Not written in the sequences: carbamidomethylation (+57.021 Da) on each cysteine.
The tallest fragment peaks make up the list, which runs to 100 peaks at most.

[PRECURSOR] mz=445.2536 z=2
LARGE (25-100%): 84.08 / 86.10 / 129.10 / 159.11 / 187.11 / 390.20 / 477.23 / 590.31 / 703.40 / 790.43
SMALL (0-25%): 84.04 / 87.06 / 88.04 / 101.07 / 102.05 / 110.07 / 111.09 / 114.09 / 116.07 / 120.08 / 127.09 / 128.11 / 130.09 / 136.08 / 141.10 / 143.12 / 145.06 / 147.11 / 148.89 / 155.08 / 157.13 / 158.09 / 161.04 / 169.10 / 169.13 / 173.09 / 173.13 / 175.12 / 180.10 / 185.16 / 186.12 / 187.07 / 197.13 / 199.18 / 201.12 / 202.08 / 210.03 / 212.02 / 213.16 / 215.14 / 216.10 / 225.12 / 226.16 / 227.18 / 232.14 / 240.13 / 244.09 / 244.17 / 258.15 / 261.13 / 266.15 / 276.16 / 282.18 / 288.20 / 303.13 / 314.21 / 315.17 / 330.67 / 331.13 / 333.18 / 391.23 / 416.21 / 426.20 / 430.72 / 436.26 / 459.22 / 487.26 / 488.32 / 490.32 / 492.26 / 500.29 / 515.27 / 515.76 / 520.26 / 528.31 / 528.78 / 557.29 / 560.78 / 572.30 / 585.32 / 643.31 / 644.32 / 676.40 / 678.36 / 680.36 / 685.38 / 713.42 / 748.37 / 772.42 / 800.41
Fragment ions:
| m/z | ion |
|---|---|
| 147.11 | y1 +K |
| 276.16 | y2 +E |
| 333.18 | y3 +G |
| 390.20 | y4 +G |
| 477.23 | y5 +S |
| 590.31 | y6 +L |
| 703.40 | y7 +L |
| 790.43 | y8 +S |
| 187.11 | b2 +VS |
| 129.10 | y1-H2O |
| 130.09 | y1-NH3 |
| 258.15 | y2-H2O |
| 315.17 | y3-H2O |
| 459.22 | y5-H2O |
| 572.30 | y6-H2O |
| 685.38 | y7-H2O |
| 772.42 | y8-H2O |
| 169.10 | b2-H2O |
| 282.18 | b3-H2O |
| 159.11 | a2 |
| 145.06 | internal SG |
| 173.13 | internal SL-CO |
| 187.07 | internal GE |
| 199.18 | internal LL-CO |
| 201.12 | internal SL |
| 202.08 | internal SGG |
| 227.18 | internal LL |
| 244.09 | internal GGE |
| 314.21 | internal SLL |
| 331.13 | internal SGGE |
| 84.04 | immonium E-H2O |
| 84.08 | immonium K-NH3 |
| 86.10 | immonium L/I |
| 102.05 | immonium E |
Proposed peptide: VSLLSGGEK
Match probability: 99%
Modifications: none
Monoisotopic mass: 888.4916 Da
Precursor mass error: +1.1 ppm
Matched intensity: 71%
Bonds covered: 8 of 8
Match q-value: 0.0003
From protein: ABC transporter F member 5 (KIW84_052087, A0A9D5AEN5)

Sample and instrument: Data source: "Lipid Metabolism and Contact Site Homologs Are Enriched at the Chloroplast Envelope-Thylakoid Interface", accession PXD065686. Origin (species): Lathyrus oleraceus. Conditions of this sample: material: chloroplast membrane fraction; extract: sucrose gradient membrane fraction, in-gel tryptic digest. The protease used was trypsin. Run on Orbitrap Eclipse.